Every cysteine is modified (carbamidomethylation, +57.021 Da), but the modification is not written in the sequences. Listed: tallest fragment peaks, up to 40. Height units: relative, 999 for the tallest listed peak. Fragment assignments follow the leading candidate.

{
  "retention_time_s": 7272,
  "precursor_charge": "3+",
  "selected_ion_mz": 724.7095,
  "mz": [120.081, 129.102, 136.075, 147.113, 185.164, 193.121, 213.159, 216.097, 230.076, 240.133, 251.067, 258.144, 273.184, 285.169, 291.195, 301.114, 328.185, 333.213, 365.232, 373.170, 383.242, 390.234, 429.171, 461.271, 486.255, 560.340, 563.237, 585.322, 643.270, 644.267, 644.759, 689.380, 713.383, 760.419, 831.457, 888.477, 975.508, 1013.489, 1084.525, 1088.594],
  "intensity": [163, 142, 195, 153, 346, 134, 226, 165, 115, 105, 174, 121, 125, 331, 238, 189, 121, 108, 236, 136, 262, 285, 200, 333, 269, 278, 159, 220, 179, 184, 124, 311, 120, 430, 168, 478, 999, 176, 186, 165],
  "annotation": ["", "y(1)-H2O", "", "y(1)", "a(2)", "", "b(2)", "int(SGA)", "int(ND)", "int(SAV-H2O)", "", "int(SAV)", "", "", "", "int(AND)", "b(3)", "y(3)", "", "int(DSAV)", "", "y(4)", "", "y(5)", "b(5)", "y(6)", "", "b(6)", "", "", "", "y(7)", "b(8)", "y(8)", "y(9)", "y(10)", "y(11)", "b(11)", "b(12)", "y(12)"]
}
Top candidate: VLDSAVGAANDAISGAAEVAGSVK
Probability correct: 99%
Molecular formula: C91H154N26O35
Theoretical neutral mass: 2171.1070 Da
Mass error: -0.1 ppm
Share of listed intensity explained: 70%
Bond coverage: 17 of 23
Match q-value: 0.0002
From protein: Plastid lipid-associated protein/fibrillin conserved domain-containing protein (D9Q98_000216, A0A9D4Z1C5)
Residues: 272-295
Taxon: Chlorella vulgaris
Measured neutral mass: 2171.107 Da
Residues the ladder does not order: V1-L2, S4-A5, G7-A8, A9-D11, S22-V23

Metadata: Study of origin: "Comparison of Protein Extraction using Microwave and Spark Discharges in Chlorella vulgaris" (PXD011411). organism=Chlorella vulgaris. The sample: material: whole cells; treatment: spark discharge; extract: pellet; time: directly processed. The protease here was trypsin. Instrument: Q Exactive; fragmentation: HCD.